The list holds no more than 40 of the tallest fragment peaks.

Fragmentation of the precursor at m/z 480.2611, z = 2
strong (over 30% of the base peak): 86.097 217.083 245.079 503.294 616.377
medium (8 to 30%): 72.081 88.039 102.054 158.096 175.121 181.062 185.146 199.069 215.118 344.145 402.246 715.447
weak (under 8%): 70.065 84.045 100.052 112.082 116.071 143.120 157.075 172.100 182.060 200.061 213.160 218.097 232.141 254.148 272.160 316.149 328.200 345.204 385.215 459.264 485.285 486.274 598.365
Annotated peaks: y1 +R (175.121), y2 +G (232.141), y4 +GL (402.246), y5 +T (503.294), y6 +L (616.377), y7 +V (715.447), b2 +DE (245.079), b3 +V (344.145), y2-NH3 (215.118), y3-NH3 (328.200), y4-NH3 (385.215), y5-H2O (485.285), y5-NH3 (486.274), y6-H2O (598.365), a1 (88.039), a2 (217.083), a3 (316.149), int VL (213.160), int LTG-H2O (254.148), int LTG (272.160), imm V (72.081), imm E-H2O (84.045), imm L/I (86.097), imm E (102.054)
Interpretation: DEVLTGLGR
Match probability: 0.99
Mods: none
Calculated monoisotopic mass: 958.5084 Da
Precursor error: -0.7 ppm
Bond coverage: 6 of 8
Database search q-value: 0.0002
Measured neutral mass: 958.508 Da
Order taken from the database: D1-E2, G6-L7

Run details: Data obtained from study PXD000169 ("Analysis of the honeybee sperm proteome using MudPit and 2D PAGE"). Species: Apis mellifera. Semen from mature males pooled, sperm pelleted by repeated centrifugation in Hayes solution; trypsin digestion; MudPIT: strong cation exchange then C18 reverse-phase HPLC on Agilent QTOF; 2D PAGE spots on C18 with Agilent ion trap. The sample: material: sperm; time: adult male, 2-3 weeks after emergence; method: MudPIT, strong cation exchange then C18, Agilent QTOF. Protease for the digest: trypsin.